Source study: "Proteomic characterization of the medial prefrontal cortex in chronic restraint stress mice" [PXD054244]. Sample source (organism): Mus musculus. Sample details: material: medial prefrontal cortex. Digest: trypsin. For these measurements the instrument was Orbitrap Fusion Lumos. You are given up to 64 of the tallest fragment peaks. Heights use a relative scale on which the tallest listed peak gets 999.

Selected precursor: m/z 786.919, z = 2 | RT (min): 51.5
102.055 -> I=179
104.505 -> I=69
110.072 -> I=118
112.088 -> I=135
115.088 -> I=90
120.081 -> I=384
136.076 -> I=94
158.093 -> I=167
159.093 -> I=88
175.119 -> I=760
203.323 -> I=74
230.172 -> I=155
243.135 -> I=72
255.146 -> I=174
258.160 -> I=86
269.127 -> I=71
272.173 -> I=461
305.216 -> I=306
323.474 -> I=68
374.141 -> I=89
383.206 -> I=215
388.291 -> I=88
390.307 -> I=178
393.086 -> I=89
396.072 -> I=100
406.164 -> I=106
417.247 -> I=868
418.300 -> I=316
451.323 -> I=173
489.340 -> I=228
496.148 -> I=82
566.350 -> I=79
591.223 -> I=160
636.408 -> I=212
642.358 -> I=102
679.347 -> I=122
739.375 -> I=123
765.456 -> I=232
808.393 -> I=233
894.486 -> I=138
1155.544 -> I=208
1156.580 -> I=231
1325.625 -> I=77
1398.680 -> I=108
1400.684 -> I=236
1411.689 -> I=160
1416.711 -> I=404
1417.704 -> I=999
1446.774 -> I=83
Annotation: 102.055 -> E immonium; 112.088 -> R-NH3 immonium; 120.081 -> F immonium; 158.093 -> y1-NH3; 175.119 -> y1; 243.135 -> int. LE; 305.216 -> tag ion; 390.307 -> a1; 406.164 -> int. FEE; 417.247 -> y3; 418.300 -> b1; 489.340 -> b2; 636.408 -> b3; 679.347 -> y5; 765.456 -> b4; 808.393 -> y6; 894.486 -> b5; 1155.544 -> y9; 1156.580 -> b7
Matches: {"(+304.21)-LAFEEFDLER": "very strong"}
PTMs: a TMTpro tag on the N-terminus
Molecular formula: C66[13C]7H110N14[15N]2O22
Calculated monoisotopic mass: 1571.8156 Da
Matched intensity: 51%
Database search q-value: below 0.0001
Protein's organism: Mus musculus
Measured neutral mass: 1571.823 Da
Stretches of unproven order: F6-D7, L8-E9